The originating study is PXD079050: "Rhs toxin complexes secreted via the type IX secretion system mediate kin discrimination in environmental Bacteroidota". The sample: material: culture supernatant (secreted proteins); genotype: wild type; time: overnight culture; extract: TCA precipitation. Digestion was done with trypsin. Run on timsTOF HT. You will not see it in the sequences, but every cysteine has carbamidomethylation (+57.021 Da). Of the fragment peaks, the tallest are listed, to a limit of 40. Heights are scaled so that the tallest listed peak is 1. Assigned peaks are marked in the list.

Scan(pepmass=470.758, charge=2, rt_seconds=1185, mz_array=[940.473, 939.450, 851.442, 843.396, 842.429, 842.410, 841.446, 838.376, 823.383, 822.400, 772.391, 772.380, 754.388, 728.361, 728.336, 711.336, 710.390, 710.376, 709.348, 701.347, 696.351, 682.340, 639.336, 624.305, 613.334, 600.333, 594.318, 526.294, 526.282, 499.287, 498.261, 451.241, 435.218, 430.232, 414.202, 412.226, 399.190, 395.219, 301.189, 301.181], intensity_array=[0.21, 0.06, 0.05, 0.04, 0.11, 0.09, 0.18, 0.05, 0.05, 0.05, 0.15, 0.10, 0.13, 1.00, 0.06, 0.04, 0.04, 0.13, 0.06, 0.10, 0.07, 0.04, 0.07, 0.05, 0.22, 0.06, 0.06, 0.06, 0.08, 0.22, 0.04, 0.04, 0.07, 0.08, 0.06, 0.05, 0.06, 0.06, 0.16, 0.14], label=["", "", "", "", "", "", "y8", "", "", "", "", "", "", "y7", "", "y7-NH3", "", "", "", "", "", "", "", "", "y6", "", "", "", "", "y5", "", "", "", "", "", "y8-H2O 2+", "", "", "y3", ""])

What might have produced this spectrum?
VIDNPTPGK - 0.99

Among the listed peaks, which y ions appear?
y3, y5, y6, y7 and y8.